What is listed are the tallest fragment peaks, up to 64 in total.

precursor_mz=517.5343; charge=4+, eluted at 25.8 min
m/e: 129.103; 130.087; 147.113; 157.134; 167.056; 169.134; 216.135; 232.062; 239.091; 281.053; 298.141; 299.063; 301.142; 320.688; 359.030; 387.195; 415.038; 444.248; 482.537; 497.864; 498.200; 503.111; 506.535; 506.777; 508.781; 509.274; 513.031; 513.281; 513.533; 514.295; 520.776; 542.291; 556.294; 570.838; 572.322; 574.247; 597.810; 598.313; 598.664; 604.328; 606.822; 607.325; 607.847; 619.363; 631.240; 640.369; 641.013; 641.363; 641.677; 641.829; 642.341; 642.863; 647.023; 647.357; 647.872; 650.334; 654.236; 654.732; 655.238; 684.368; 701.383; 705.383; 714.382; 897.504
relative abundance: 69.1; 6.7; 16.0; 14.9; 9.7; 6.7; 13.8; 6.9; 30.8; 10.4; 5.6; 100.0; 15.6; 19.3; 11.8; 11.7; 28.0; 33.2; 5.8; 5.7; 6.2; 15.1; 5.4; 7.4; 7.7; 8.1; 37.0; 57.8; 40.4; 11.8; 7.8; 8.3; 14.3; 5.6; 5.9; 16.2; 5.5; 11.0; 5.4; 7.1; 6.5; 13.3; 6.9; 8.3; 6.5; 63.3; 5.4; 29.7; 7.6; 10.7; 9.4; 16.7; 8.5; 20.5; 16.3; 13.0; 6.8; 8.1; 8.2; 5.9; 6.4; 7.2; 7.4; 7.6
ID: GAKKEGSDGPLATSKPVPAEK (high)
Calculated monoisotopic mass: 2066.1008 Da
Backbone bonds with an ion: 13 of 20
Measured neutral mass: 2066.108 Da
Stretches of unproven order: G1-A2, K4-S7, P16-V17, P18-E20
Ions assigned:
129.103,y1-18
640.369,y6
513.281,prec-17^4
513.533,prec-17^4 iso1
513.031,prec-18^4
444.248,y4
320.688,y6^2
647.872,y13^2
147.113,y1
556.294,b12^2
650.334,b14^2
387.195,b8^2
647.023,y19^3
619.363,y12^2
520.776,b11^2
714.382,b15^2
705.383,y14^2
604.328,y18^3
130.087,y1-17
606.822,b13^2
298.141,int PAE
570.838,y11^2
597.810,b13-18^2
641.013,b20^3

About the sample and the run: The sample comes from Homo sapiens. Proteolytic enzyme: trypsin. Fragmentation used: HCD.